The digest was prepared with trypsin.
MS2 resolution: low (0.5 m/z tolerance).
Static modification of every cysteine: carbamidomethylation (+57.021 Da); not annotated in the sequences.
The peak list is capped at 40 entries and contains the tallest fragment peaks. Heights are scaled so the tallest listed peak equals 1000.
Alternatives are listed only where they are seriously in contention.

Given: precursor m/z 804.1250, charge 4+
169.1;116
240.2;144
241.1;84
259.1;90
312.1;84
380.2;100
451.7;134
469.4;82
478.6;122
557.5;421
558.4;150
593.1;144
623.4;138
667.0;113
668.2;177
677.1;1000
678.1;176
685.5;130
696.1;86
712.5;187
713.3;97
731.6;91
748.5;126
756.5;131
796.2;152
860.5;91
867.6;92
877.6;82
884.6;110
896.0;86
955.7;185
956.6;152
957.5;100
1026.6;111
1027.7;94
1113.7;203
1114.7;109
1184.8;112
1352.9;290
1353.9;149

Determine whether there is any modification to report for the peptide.
Nope.

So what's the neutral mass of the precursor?
Multiplying (m/z − 1.00728) by 4 gives a neutral mass of 3212.471 Da.

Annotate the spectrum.
557.5 is y5, 685.5 is y6, 756.5 is y7, 884.6 is y8, 955.7 is y9, 1113.7 is y11, 1184.8 is y12, 593.1 is y12(2+), 1352.9 is y14, 677.1 is y14(2+), 712.5 is y15(2+), 380.2 is b4, 623.4 is b13(2+), 667.0 is b14(2+), 731.6 is b15(2+), 796.2 is b16(2+), 860.5 is b17(2+), 896.0 is b18(2+), 867.6 is y8-NH3, 169.1 is b2-NH3, 478.6 is y9(2+) or b10(2+), 1026.6 is y10 or b11-NH3, 558.4 is y5 M+1, 1114.7 is y11 M+1, 1353.9 is y14 M+1

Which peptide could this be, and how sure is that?
GKGHSGSSEESSDSEEEAAPAASAAQAKPALEK
Estimated confidence: 99%